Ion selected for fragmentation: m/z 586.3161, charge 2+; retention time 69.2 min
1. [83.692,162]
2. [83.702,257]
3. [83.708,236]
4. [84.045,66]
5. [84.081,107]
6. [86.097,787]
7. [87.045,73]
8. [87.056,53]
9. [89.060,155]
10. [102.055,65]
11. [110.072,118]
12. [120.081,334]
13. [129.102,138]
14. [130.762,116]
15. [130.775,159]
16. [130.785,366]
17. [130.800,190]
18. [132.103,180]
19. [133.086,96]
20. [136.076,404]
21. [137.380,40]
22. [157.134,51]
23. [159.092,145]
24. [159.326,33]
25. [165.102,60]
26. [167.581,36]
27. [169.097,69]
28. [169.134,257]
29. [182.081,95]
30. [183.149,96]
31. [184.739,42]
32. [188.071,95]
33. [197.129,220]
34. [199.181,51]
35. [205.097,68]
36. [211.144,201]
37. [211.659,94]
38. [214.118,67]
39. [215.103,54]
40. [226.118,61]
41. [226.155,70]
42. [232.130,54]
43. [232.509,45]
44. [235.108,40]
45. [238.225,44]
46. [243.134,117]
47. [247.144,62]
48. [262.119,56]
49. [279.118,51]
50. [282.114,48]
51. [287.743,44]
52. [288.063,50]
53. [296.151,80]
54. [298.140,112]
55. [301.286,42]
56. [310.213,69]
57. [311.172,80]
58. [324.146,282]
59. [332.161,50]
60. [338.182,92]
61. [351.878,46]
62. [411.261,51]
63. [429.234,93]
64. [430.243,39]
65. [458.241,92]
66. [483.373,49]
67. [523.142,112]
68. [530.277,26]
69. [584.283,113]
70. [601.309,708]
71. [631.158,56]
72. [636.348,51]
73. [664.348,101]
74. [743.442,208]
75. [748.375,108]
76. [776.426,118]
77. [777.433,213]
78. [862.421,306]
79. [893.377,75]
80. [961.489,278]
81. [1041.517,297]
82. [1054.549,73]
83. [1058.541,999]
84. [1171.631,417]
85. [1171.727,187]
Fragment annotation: 84.081 [imm K-17] | 86.097 [imm L/I] | 87.056 [imm N] | 120.081 [imm F] | 159.092 [imm W] | 183.149 [a2] | 205.097 [y1] | 211.144 [b2] | 262.119 [y2] | 310.213 [b3] | 311.172 [int(PVN)] | 458.241 [int(PVNF)] | 584.283 [y5-17] | 601.309 [y5] | 748.375 [y6] | 862.421 [y7] | 961.489 [y8] | 1041.517 [y9-17] | 1058.541 [y9] | 1171.631 [precursor]
Call: IPVNFPKNGW [near certain, 99%]
Modifications: none; Formula: C57H82N14O13; Calculated mass: 1170.6186 Da; Precursor mass error: -0.8 ppm; Matched intensity: 44%; Cleavages seen: 7 of 9; Taxon: Homo sapiens; Observed mass: 1170.618 Da; Stretches of unproven order: P6-N8

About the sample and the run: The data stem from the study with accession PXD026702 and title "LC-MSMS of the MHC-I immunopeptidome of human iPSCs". Species of origin: Homo sapiens. Experimental condition: strain: Fibro-iPSC; material: cells; treatment: interferon gamma; dose: 40 ng/mL; time: 72 hours; extract: MHC class I immunoprecipitation (W6/32). Undigested sample; no protease applied. Spectrometer: Q Exactive HF.